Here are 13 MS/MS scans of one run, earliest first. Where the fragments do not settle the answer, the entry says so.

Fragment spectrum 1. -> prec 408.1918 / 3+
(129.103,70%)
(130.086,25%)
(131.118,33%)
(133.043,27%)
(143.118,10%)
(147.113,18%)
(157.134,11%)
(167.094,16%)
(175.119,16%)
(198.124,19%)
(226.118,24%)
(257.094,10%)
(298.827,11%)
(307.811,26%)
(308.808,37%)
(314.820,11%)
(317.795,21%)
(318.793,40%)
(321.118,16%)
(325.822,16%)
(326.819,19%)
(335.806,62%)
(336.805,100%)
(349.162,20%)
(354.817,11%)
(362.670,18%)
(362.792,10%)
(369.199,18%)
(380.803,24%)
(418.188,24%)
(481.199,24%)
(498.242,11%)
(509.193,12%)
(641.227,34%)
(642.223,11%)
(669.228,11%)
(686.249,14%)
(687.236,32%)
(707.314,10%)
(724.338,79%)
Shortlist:
1. IC[+57.0215]PQPEEH[+57.0215]R | likely
Fragment assignments: 175.119 y1, 369.199 y2, 498.242 y3, 724.338 y5, 362.670 y5++, 418.188 y6-NH3++, 707.314 b6-H2O, 133.043 immonium C(cam)

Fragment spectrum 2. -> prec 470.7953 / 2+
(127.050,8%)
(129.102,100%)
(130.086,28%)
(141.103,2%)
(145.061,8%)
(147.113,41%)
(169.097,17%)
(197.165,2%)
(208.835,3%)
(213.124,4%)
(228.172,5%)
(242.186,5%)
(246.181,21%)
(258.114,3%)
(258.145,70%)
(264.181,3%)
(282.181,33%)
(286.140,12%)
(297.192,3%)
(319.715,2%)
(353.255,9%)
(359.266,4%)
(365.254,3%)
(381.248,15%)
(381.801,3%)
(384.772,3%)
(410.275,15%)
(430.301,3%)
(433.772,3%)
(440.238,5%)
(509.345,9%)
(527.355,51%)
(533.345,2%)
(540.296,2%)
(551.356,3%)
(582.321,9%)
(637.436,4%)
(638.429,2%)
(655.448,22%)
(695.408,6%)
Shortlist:
1. [+57.0215]-DLKPAIVK | toss-up
2. D[+57.0215]LKPAIVK | long shot
Fragment assignments (top candidate): 147.113 y1, 246.181 y2, 359.266 y3, 430.301 y4, 527.355 y5, 264.181 y5++, 655.448 y6, 384.772 y7++, 286.140 b2, 582.321 b5, 695.408 b6, 129.102 y1-H2O, 130.086 y1-NH3, 228.172 y2-H2O, 638.429 y6-NH3, 319.715 y6-NH3++, 145.061 a1, 258.145 a2, 141.103 internal PA-CO, 169.097 internal PA, 242.186 internal LK, 282.181 internal PAI, 297.192 internal KPA, 381.248 internal PAIV, 410.275 internal LKPA

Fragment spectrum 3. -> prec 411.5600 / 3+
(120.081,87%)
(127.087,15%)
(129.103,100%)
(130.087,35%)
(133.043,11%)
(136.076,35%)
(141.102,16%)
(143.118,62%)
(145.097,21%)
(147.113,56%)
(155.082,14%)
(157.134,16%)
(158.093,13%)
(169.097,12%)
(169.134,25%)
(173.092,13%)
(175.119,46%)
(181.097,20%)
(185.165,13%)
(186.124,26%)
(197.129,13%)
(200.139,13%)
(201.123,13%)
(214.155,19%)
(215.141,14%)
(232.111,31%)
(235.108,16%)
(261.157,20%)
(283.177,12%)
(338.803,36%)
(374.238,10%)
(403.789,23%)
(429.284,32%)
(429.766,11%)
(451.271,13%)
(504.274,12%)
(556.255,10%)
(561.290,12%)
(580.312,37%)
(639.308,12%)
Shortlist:
1. ATC[+57.0215]VE[+57.0215]KILNK | long shot
2. ATC[+57.0215]VEK[+57.0215]ILNK | long shot
Fragment assignments (top candidate): 147.113 y1, 261.157 y2, 374.238 y3, 173.092 b2, 129.103 y1-H2O, 130.087 y1-NH3, 155.082 b2-H2O, 145.097 a2, 133.043 immonium C(cam)

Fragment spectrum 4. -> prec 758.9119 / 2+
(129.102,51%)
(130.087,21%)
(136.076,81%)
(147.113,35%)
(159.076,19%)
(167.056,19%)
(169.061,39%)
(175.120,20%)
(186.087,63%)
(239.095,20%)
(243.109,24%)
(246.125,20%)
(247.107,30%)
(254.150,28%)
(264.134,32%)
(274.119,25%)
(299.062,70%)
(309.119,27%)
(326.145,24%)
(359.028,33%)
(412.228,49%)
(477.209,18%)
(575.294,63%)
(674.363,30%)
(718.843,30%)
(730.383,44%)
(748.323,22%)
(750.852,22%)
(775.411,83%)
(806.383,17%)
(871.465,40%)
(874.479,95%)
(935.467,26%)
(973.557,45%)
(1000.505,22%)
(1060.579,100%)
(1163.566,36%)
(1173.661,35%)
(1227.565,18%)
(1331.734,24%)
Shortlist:
1. GQGTLSVVTVYH[+57.0215]AK | likely
Fragment assignments: 147.113 y1, 412.228 y3, 575.294 y4, 674.363 y5, 775.411 y6, 874.479 y7, 1060.579 y9, 1173.661 y10, 1331.734 y12, 186.087 b2, 243.109 b3, 129.102 y1-H2O, 130.087 y1-NH3, 169.061 b2-NH3, 326.145 b4-H2O, 159.076 internal GT, 136.076 immonium Y

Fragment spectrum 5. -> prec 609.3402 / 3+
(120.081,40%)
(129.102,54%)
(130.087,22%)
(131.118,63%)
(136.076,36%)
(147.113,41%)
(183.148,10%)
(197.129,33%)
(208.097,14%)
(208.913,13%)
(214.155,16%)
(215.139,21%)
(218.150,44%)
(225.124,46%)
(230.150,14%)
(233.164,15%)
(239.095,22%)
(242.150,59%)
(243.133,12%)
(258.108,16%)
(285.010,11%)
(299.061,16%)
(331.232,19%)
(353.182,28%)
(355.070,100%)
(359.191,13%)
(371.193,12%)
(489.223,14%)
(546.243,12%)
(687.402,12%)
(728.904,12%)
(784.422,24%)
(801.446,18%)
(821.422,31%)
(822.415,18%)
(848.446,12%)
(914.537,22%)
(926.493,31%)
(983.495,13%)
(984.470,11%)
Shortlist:
1. LQQLED[+57.0215]KLNNELLAK | toss-up
2. LQQLE[+57.0215]DKLNNELLAK | long shot
3. LQQLEDK[+57.0215]LNNELLAK | long shot
Fragment assignments (top candidate): 147.113 y1, 218.150 y2, 331.232 y3, 687.402 y6, 801.446 y7, 914.537 y8, 728.904 y12++, 242.150 b2, 129.102 y1-H2O, 130.087 y1-NH3, 784.422 y7-NH3, 848.446 y14-NH3++, 225.124 b2-NH3, 353.182 b3-NH3, 214.155 a2, 371.193 internal QLE

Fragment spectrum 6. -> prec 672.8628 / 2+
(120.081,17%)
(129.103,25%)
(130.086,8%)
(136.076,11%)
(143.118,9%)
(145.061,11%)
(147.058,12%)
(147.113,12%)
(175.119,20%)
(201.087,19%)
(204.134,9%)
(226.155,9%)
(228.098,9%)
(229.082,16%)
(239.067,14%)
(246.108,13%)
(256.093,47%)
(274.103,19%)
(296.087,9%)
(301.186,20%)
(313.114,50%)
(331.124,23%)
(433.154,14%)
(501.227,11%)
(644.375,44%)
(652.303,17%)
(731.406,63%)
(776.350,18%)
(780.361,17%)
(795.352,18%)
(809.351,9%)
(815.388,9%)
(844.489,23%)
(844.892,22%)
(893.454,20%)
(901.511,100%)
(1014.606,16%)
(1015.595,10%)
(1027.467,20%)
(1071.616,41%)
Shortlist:
1. D[+57.0215]TGLGLSPTASLR | long shot
2. [+57.0215]-DTGLGLSPTASLR | long shot
Fragment assignments (top candidate): 175.119 y1, 644.375 y6, 731.406 y7, 844.489 y8, 901.511 y9, 1014.606 y10, 1071.616 y11, 274.103 b2, 331.124 b3, 501.227 b5, 256.093 b2-H2O, 313.114 b3-H2O, 145.061 a1, 246.108 a2

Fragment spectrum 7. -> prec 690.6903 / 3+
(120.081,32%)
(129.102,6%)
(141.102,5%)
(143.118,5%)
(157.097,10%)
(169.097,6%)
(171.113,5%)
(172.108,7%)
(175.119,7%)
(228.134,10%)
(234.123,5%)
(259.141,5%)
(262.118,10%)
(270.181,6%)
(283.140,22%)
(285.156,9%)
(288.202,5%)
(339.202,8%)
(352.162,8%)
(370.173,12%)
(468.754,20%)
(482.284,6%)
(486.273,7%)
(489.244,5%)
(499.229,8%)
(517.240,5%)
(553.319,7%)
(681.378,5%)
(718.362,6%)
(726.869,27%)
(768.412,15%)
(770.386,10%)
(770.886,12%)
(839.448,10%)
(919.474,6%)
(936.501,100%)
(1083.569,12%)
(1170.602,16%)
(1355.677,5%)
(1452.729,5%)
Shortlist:
1. VGLNFSPGQSFPASQAH[+57.0215]LR | very likely
Fragment assignments: 175.119 y1, 288.202 y2, 482.284 y3, 553.319 y4, 681.378 y5, 768.412 y6, 839.448 y7, 936.501 y8, 468.754 y8++, 1083.569 y9, 1170.602 y10, 1355.677 y12, 1452.729 y13, 726.869 y13++, 770.386 y14++, 157.097 b2, 270.181 b3, 919.474 y8-NH3, 718.362 y13-NH3++, 129.102 a2, 141.102 internal PA-CO, 143.118 internal GL-CO, 169.097 internal PA, 171.113 internal GL, 228.134 internal LN, 234.123 internal NF-CO, 262.118 internal NF, 283.140 internal PGQ, 285.156 internal GLN, 370.173 internal SPGQ, 517.240 internal PGQSF, 120.081 immonium F, 770.886 y14++ isotope

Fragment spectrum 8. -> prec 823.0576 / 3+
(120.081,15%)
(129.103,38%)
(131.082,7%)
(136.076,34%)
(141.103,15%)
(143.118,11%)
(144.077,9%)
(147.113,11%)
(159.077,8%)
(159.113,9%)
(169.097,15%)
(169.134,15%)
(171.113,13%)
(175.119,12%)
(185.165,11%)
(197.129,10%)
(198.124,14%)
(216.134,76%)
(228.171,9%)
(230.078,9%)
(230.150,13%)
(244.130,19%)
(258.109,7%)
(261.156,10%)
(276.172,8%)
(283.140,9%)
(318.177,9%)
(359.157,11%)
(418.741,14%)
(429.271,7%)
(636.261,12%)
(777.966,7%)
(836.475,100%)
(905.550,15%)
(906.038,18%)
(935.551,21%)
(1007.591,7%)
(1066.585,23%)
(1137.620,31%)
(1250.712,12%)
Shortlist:
1. [+57.0215]-SVDDYQEC[+57.0215]YLAMVPSHAVVAR | long shot
Fragment assignments: 175.119 y1, 836.475 y8, 418.741 y8++, 935.551 y9, 1066.585 y10, 1137.620 y11, 1250.712 y12, 244.130 b2, 359.157 b3, 216.134 a2, 143.118 internal AV-CO, 169.134 internal VP-CO, 171.113 internal AV, 197.129 internal VP, 258.109 internal QE, 136.076 immonium Y

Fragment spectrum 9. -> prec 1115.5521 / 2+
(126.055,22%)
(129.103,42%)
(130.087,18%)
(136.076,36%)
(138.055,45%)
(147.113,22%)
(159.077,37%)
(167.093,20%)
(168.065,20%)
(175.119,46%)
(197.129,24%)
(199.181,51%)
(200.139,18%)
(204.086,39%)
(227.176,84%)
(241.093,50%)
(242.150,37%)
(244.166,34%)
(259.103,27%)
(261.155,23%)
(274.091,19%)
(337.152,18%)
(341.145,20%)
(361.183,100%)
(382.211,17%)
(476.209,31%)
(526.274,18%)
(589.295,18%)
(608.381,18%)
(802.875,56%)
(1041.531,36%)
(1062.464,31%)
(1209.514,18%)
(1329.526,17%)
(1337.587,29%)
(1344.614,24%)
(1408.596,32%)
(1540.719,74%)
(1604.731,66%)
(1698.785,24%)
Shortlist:
1. ILLQGTPVAQM[+15.9949]TED[+57.0215]AIDGER | toss-up
2. ILLQGTPVAQM[+15.9949]TE[+57.0215]DAIDGER | long shot
Fragment assignments (top candidate): 175.119 y1, 361.183 y3, 476.209 y4, 589.295 y5, 1062.464 y9, 1209.514 y10, 1337.587 y11, 1408.596 y12, 1604.731 y14, 802.875 y14++, 227.176 b2, 1344.614 y12-CH4SO, 1540.719 y14-CH4SO, 608.381 b6-H2O, 199.181 a2, 159.077 internal GT, 197.129 internal PV, 242.150 internal LQ

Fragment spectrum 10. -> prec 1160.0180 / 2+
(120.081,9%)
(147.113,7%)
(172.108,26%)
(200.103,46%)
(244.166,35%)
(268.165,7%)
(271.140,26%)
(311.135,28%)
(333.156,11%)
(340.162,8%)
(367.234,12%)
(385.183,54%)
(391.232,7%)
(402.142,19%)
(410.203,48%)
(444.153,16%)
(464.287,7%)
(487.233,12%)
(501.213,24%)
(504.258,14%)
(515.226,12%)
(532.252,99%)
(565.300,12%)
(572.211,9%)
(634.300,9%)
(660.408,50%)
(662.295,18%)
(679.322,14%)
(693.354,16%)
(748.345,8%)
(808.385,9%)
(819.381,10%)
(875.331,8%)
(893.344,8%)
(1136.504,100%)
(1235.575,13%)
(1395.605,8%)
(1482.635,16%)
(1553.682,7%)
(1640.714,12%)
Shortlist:
1. [+57.0215]-AAANFFSASC[+57.0215]VPC[+57.0215]ADQSSFPK | likely
Fragment assignments: 147.113 y1, 244.166 y2, 391.232 y3, 565.300 y5, 693.354 y6, 808.385 y7, 1136.504 y10, 1235.575 y11, 1395.605 y12, 1482.635 y13, 1553.682 y14, 1640.714 y15, 200.103 b2, 271.140 b3, 385.183 b4, 532.252 b5, 679.322 b6, 515.226 b5-NH3, 662.295 b6-NH3, 748.345 b7-H2O, 819.381 b8-H2O, 172.108 a2, 504.258 a5, 333.156 internal ANF, 444.153 internal PC[+57.0215]AD, 572.211 internal PC[+57.0215]ADQ, 120.081 immonium F

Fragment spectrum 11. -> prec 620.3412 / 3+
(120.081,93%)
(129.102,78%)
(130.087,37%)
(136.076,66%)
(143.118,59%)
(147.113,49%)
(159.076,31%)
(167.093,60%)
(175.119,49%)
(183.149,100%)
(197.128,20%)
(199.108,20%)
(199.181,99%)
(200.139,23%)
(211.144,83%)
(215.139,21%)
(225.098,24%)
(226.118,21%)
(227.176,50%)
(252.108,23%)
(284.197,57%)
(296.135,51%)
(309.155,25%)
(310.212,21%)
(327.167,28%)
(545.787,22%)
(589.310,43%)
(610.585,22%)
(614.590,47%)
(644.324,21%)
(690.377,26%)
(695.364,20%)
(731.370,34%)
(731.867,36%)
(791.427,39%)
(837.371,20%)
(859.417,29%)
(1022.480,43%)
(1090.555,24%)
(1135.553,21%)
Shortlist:
1. TGIPIVTSPYQIH[+57.0215]FTK | toss-up
Fragment assignments: 147.113 y1, 589.310 y4, 1090.555 y8, 545.787 y8++, 159.076 b2, 129.102 y1-H2O, 130.087 y1-NH3, 310.212 internal PIV, 120.081 immonium F, 136.076 immonium Y

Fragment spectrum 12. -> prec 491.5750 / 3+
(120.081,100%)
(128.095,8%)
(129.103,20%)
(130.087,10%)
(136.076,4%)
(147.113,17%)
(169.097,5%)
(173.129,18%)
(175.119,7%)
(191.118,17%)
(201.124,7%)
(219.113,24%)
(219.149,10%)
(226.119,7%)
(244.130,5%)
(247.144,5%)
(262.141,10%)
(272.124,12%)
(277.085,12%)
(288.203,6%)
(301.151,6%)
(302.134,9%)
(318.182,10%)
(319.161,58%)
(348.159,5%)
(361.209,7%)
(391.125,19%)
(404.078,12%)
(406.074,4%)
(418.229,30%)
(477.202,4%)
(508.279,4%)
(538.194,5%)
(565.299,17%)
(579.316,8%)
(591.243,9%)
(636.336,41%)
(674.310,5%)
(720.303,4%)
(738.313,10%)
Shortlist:
1. TVM[+15.9949]ENFVAFVD[+57.0215]K | likely
Fragment assignments: 147.113 y1, 319.161 y2, 418.229 y3, 565.299 y4, 636.336 y5, 201.124 b2, 348.159 b3, 477.202 b4, 591.243 b5, 738.313 b6, 129.103 y1-H2O, 130.087 y1-NH3, 301.151 y2-H2O, 302.134 y2-NH3, 720.303 b6-H2O, 173.129 a2, 191.118 internal AF-CO, 219.113 internal AF, 219.149 internal FV-CO, 244.130 internal VD[+57.0215]-CO, 247.144 internal FV, 272.124 internal VD[+57.0215], 277.085 internal M[+15.9949]E, 318.182 internal FVA, 538.194 internal M[+15.9949]ENF, 120.081 immonium F

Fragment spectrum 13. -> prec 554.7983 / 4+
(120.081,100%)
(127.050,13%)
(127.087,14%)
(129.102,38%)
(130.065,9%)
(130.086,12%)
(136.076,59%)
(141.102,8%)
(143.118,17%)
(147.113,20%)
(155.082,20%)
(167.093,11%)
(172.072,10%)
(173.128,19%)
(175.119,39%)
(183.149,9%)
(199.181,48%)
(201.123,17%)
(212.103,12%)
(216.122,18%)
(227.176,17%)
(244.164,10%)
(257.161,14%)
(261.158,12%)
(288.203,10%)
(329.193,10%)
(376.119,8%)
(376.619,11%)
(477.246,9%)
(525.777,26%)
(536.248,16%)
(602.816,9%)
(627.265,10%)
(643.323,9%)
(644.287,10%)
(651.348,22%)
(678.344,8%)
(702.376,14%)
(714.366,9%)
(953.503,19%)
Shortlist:
1. LLN[+0.9840]GTPLFGPPGPPAAASPFHR via the M+1 peak | very likely
Fragment assignments: 175.119 y1, 643.323 y5, 714.366 y6, 953.503 y9, 477.246 y9++, 525.777 y10++, 602.816 y12++, 651.348 y13++, 227.176 b2, 199.181 a2, 127.087 internal GP-CO, 155.082 internal GP, 261.158 internal LF, 120.081 immonium F

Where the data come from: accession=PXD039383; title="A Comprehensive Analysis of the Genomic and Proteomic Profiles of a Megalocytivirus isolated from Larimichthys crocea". Species sampled: Megalocytivirus sp. Conditions of this sample: strain: FD201807; material: supernatant of virus-infected cells; genome: OQ475017. Digestion: trypsin. These are HCD spectra acquired on Q Exactive HF.